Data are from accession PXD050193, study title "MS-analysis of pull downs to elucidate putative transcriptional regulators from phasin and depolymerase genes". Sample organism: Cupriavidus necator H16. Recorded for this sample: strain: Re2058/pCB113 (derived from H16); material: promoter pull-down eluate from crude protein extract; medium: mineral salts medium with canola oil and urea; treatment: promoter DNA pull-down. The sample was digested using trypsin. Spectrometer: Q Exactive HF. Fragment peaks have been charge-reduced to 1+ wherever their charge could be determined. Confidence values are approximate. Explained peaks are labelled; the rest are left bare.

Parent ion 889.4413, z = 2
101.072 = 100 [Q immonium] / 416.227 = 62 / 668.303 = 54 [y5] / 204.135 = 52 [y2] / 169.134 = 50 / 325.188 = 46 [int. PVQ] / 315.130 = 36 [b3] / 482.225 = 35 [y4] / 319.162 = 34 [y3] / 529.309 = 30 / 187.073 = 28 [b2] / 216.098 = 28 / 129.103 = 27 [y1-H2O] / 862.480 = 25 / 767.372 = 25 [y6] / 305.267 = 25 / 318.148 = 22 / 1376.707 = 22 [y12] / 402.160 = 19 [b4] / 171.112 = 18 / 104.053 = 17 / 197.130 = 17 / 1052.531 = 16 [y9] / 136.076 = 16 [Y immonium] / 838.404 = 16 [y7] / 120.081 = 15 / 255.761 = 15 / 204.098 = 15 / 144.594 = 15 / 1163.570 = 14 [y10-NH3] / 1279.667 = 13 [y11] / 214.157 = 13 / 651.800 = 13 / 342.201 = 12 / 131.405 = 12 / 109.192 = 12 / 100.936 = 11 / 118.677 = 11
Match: ADQSPVQTLAVWYDGK [99%]
Theoretical neutral mass: 1776.8683 Da
Mass error: -0.1 ppm
Cleavages seen: 11 of 15
Source protein: DUF2271 domain-containing protein (H16_B2503, Q0JY89)
Protein positions: 52-67
Organism: Cupriavidus necator